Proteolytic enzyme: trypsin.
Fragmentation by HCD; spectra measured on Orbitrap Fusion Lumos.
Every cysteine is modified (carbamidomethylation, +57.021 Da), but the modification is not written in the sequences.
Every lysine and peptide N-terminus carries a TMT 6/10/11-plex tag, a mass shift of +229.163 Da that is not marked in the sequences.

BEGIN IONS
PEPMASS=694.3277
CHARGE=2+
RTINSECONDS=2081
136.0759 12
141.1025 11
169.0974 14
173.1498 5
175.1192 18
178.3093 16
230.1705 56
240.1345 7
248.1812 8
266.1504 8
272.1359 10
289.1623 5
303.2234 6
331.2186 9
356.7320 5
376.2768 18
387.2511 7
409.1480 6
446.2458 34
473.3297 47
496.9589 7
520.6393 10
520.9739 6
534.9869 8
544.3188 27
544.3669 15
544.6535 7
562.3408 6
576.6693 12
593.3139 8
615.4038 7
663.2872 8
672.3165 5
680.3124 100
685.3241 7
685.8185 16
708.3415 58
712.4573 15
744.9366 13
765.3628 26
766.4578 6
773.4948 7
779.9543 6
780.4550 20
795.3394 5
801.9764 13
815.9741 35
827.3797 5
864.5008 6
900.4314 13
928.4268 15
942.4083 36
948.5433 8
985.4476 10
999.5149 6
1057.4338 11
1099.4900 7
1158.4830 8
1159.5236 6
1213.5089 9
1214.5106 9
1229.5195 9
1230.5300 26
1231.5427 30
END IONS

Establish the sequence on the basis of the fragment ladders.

The precursor ion (m/z 694.3277, charge 2+) has a neutral mass of 1386.641 Da.

Stepping through the y ions from the C-terminus, beginning from water plus a proton (19.018):
y1 175.1192: +156.1014 = R
y2 289.1623: +114.0431 = N
y(n) 680.3124: +391.1501 = a gap, left open
y(n) 795.3394: +115.0270 = tentatively D
y(n) 942.4083: +147.0689 = F
y(n) 1057.4338: +115.0255 = D
Spacing between the final y ion and MH+: 330.21 = T with the terminal +229.16

Series: b; read from: N-terminus; start: a proton (1.007):
b1 331.2186: +330.2113 = T with the terminal +229.16
b2 446.2458: +115.0272 = D
b3 593.3139: +147.0681 = F
b4 708.3415: +115.0276 = tentatively D
b5 765.3628: +57.0213 = G
b6 928.4268: +163.0640 = Y
b7 985.4476: +57.0208 = G
b8 1099.4900: +114.0424 = N
Beyond the last b ion, up to the whole peptide (MH+, less water): 270.15 = possibly N + R (order not shown)

The steps fix TDF[gap 115.0276]GYGNNR, where a mass stands for residues that they leave open.

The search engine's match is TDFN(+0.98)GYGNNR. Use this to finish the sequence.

- N(+0.98): calculated 115.027, observed 115.0276
Its calculated mass is 1386.637 Da, and the precursor gives 1386.641.

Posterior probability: 99%
Labelled peaks:
136.0759  Imm-Y
175.1192  y1
230.1705  whole tag
272.1359  y2-NH3
289.1623  y2
303.2234  a1
331.2186  b1
446.2458  b2
593.3139  b3
663.2872  y6-NH3
680.3124  y6
685.3241  precursor-H2O++
685.8185  precursor-NH3++
708.3415  b4
765.3628  b5
795.3394  y7
900.4314  a6
928.4268  b6
942.4083  y8
985.4476  b7
1057.4338  y9
1099.4900  b8